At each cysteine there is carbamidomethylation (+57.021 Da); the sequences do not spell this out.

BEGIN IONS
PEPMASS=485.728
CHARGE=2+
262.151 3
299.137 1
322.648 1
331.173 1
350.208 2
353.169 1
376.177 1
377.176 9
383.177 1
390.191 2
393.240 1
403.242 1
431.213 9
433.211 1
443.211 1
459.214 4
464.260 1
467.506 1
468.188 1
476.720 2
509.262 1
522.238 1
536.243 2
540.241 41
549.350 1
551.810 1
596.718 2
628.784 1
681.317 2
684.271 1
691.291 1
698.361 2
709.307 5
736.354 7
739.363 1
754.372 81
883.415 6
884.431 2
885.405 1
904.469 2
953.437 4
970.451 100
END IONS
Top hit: SEK(+86.04)YDSR
Certainty: fairly high
Chemical formula: C40H63N11O17
From protein: Motile sperm domain-containing protein 2 (Mospd2, Q9CWP6)
Protein's organism: Mus musculus
Neutral mass: 969.441 Da
Residues the ladder does not order: S6-R7
Assignments:
970.451  parent+
754.372  y5+
540.241  y4+
377.176  y3+
431.213  b3+
883.415  y6+
709.307  b5+
262.151  y2+
476.720  parent-H2O++
691.291  b5-H2O+

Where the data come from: Material from Mus musculus was analysed. Sample details: material: kidney. Protein digestion was performed with trypsin. Instrument | timsTOF Pro. Fragment m/z values are singly charged equivalents where a charge could be assigned, and as recorded otherwise.